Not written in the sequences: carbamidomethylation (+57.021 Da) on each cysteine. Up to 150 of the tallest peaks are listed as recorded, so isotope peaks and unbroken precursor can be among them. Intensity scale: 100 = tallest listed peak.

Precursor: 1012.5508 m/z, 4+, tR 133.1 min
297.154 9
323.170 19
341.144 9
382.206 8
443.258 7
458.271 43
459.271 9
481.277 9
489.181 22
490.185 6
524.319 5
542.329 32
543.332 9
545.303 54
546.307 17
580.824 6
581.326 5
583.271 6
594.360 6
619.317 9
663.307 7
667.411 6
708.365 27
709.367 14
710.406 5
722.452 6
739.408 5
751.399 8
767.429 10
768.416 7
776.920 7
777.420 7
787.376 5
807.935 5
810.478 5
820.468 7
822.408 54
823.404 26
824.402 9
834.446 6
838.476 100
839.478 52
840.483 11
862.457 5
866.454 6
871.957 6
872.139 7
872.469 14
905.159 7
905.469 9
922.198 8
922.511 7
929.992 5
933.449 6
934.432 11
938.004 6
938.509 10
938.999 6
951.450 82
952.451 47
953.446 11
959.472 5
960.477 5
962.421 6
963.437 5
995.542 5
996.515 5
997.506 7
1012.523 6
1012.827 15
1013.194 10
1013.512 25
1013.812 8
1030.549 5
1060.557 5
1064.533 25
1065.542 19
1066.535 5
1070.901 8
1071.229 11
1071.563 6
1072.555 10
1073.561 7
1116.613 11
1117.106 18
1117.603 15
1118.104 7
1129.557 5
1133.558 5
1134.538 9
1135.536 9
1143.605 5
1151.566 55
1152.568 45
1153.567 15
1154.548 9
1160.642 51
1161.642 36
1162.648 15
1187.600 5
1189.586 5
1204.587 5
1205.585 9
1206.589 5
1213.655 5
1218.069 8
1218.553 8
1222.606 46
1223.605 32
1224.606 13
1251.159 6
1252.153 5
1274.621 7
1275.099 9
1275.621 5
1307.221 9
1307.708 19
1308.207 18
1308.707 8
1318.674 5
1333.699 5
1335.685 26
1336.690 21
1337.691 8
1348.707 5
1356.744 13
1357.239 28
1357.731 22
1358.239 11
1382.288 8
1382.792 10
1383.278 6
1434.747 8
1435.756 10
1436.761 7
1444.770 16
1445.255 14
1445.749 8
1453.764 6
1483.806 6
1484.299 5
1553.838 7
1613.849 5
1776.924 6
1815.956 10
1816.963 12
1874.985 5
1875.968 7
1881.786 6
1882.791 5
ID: VKATAAPAGAPPQPQDLEFTKLPNGLVIASLENYSPVSR (highly likely, 90%)
PTMs: none
Elemental formula: C182H292N48O56
Calculated mass: 4046.1477 Da
Share of listed intensity explained: 66%
Bond coverage: 17 of 38
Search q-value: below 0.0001
From protein: Cytochrome b-c1 complex subunit 2, mitochondrial (UQCRC2, P22695)
Protein positions: 22-60
Taxon: Homo sapiens
Neutral mass: 4046.174 Da
Ion assignments: 297.154 (APAG internal), 323.170 (PPQ internal), 341.144 (PQD internal), 382.206 (LPNG internal), 458.271 (y4), 459.271 (y4 M+1), 481.277 (PNGLV internal), 524.319 (b6-H2O), 542.329 (b6), 543.332 (b6 M+1), 545.303 (y5), 546.307 (y5 M+1), 580.824 (b13 2+), 581.326 (b13 2+ M+1), 583.271 (PQDLE internal), 594.360 (PNGLVI internal), 663.307 (PPQPQD internal), 708.365 (y6), 709.367 (y6 M+1), 810.478 (a10), 820.468 (b10-H2O), 822.408 (y7), 823.404 (y7 M+1), 824.402 (y7 M+2), 838.476 (b10), 839.478 (b10 M+1), 840.483 (b10 M+2), 871.957 (b18 2+), 933.449 (y8-H2O), 934.432 (y8-NH3), 951.450 (y8), 952.451 (y8 M+1), 1064.533 (y9), 1065.542 (y9 M+1), 1133.558 (y10-H2O), 1134.538 (y10-NH3), 1135.536 (y10-NH3 M+1), 1143.605 (b13-NH3), 1151.566 (y10), 1152.568 (y10 M+1), 1153.567 (y10 M+2), 1160.642 (b13), 1161.642 (b13 M+1), 1162.648 (b13 M+2), 1204.587 (y11-H2O), 1205.585 (y11-NH3), 1206.589 (y11-NH3 M+1), 1222.606 (y11), 1223.605 (y11 M+1), 1224.606 (y11 M+2), 1335.685 (y12), 1336.690 (y12 M+1), 1337.691 (y12 M+2), 1356.744 (b27 2+), 1357.239 (b27 2+ M+1), 1357.731 (b27 2+ M+2), 1358.239 (b27 2+ M+3), 1434.747 (y13), 1435.756 (y26-NH3 2+), 1483.806 (b30-NH3 2+), 1484.299 (b30-NH3 2+ M+1), 1613.849 (b17), 1815.956 (y17), 1816.963 (y17 M+1), 1874.985 (y36 2+)

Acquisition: Organisms in this study: Homo sapiens and Mus musculus. The protease used was trypsin. Tandem mass spectra were obtained on Q Exactive.